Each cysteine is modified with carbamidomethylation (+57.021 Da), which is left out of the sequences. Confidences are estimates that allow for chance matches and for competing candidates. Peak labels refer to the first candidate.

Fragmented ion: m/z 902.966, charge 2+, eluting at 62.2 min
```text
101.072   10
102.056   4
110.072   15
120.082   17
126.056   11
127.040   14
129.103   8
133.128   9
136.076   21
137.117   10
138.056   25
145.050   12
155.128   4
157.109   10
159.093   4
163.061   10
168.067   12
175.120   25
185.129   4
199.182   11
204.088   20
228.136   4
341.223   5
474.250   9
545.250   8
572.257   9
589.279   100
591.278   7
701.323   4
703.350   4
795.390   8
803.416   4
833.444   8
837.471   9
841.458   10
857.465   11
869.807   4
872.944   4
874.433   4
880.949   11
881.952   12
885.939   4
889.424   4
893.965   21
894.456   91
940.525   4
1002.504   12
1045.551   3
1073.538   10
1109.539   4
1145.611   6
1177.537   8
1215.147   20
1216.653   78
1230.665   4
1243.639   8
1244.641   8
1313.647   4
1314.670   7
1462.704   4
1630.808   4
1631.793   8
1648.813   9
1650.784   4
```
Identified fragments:
| m/z | ion |
|---|---|
| 175.120 | y1 |
| 803.416 | y7 |
| 1145.611 | y10 |
| 1216.653 | y11 |
| 1462.704 | y13 |
| 1648.813 | y15 |
| 474.250 | b4 |
| 589.279 | b5 |
| 889.424 | b8 |
| 1002.504 | b9 |
| 1073.538 | b10 |
| 1243.639 | b12 |
| 1630.808 | b15 |
| 157.109 | y1-H2O |
| 545.250 | y4-NH3 |
| 1313.647 | y12-H2O |
| 1314.670 | y12-NH3 |
| 1631.793 | y15-NH3 |
| 572.257 | b5-NH3 |
| 1045.551 | a10 |
| 893.965 | p-H2O++ |
| 894.456 | p-NH3++ |
| 185.129 | int IA |
| 228.136 | int LN |
| 101.072 | imm. Q |
| 1244.641 | b12 iso1 |
What it could be:
  RSVMDATQIAGLNCLR (prob. 0.99)
Modifications: only the fixed ones; Cleavages seen: 10 of 15; Observed mass: 1803.917 Da; Residues the ladder does not order: S2-V3, T7-Q8, G11-L12, N13-L15

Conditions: The sample under study is from Homo sapiens. The peptides result from digestion with trypsin. Fragmentation mode: HCD.